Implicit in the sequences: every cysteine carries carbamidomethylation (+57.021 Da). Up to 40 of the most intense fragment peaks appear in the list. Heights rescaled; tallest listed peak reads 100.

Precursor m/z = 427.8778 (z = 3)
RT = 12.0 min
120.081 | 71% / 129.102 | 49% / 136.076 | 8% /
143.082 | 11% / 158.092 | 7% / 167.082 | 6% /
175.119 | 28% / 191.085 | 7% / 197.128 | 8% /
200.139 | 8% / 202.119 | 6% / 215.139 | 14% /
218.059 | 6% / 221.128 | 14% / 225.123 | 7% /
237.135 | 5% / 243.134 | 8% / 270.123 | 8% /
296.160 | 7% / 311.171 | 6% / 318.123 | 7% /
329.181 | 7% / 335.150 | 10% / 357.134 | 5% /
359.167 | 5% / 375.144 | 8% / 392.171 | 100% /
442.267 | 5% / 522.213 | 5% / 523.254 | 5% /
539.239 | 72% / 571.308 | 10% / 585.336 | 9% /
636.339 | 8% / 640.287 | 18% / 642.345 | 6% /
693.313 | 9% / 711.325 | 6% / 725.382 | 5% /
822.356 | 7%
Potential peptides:
- AKELEATFGCR, probability 90%
Calculated mass: 1280.6183 Da
Precursor error: -5.3 ppm
Share of listed intensity explained: 74%
Neutral mass: 1280.612 Da
Stretches of unproven order: A1-K2
Peak identities: 392.171 -> y3, 539.239 -> y4, 120.081 -> imm(F), 175.119 -> y1, 640.287 -> y5, 215.139 -> int(EL-28), 571.308 -> b5, 335.150 -> y2, 693.313 -> y6-18, 200.139 -> b2, 270.123 -> y4(2+), 375.144 -> y3-17, 243.134 -> int(EL), 329.181 -> b3, 822.356 -> y7-18, 225.123 -> int(EL-18), 158.092 -> y1-17, 318.123 -> y2-17, 642.345 -> b6, 711.325 -> y6, 311.171 -> b3-18, 218.059 -> int(GC), 442.267 -> b4, 725.382 -> b7-18, 522.213 -> y4-17

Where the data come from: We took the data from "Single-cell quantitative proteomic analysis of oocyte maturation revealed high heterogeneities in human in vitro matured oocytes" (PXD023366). Sample from Homo sapiens. Conditions of this sample: material: oocyte (single cell); time: germinal vesicle stage; treatment: none (immature). The digestion used trypsin. How were the spectra acquired? On Q Exactive HF, using HCD.